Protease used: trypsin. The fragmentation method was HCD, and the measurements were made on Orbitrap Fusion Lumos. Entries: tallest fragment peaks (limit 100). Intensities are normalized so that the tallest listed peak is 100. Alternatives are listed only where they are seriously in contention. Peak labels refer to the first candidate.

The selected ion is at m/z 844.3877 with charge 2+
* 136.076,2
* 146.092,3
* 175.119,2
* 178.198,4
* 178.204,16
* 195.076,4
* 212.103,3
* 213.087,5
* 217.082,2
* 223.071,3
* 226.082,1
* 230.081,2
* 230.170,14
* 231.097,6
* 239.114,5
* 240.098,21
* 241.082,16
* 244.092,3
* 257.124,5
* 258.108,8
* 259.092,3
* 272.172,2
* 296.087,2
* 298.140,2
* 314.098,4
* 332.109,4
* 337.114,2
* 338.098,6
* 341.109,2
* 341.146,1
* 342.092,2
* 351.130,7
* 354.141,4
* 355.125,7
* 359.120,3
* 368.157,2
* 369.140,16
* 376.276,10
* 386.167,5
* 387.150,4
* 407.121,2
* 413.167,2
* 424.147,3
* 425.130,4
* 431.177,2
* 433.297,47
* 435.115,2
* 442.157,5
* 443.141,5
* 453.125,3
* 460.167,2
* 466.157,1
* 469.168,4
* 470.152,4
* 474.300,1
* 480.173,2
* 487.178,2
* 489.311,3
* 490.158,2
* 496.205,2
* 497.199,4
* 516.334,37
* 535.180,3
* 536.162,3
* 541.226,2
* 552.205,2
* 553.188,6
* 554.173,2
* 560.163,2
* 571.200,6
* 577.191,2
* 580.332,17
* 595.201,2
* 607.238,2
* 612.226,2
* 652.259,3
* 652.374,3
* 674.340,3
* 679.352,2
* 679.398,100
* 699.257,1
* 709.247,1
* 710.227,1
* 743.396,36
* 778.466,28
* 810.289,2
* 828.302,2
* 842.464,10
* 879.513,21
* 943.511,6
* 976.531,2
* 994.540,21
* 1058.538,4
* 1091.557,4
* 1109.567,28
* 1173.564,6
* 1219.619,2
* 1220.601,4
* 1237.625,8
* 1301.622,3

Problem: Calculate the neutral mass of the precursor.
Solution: 1686.761 Da [(m/z − 1.00728) × 2].

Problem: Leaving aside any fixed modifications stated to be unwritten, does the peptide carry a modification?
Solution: Yes, it has oxidation on M10 and a TMT 6/10/11-plex tag on K12.

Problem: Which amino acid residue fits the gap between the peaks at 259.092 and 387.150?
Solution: The two peaks differ by 128.058; this matches glutamine (Q), residue mass 128.059.

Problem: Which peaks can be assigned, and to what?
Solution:
| m/z | ion |
|---|---|
| 376.28 | y1 |
| 433.30 | y2 |
| 580.33 | y3 |
| 743.40 | y4 |
| 842.46 | y5 |
| 943.51 | y6 |
| 1058.54 | y7 |
| 1173.56 | y8 |
| 1301.62 | y9 |
| 259.09 | b2 |
| 387.15 | b3 |
| 516.33 | y3-CH4SO |
| 679.40 | y4-CH4SO |
| 778.47 | y5-CH4SO |
| 879.51 | y6-CH4SO |
| 994.54 | y7-CH4SO |
| 1109.57 | y8-CH4SO |
| 1237.63 | y9-CH4SO |
| 241.08 | b2-H2O |
| 369.14 | b3-H2O |
| 497.20 | b4-H2O |
| 612.23 | b5-H2O |
| 828.30 | b7-H2O |
| 231.10 | a2 |
| 314.10 | int. DDT-H2O |
| 332.11 | int. DDT |
| 359.12 | int. QDD |
| 368.16 | int. EQQ-H2O |
| 386.17 | int. EQQ |
| 431.18 | int. DDTV |
| 460.17 | int. QDDT |
| 487.18 | int. QQDD |
| 136.08 | imm. Y |
| 230.17 | intact tag |

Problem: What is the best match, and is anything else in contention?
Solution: EEQQDDTVYM[+15.9949]GK[+229.1629]
Match probability: 99%
Other candidates: none in contention

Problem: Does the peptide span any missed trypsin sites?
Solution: None.

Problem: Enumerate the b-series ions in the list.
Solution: b2 and b3.

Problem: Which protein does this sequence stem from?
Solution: Dynactin subunit 1 (Dctn1, O08788), residues 1239 to 1250.

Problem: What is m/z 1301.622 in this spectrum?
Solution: m/z 1301.622 corresponds to y9, i.e. the last 9 residues (QDDTVYMGK), charge 1+.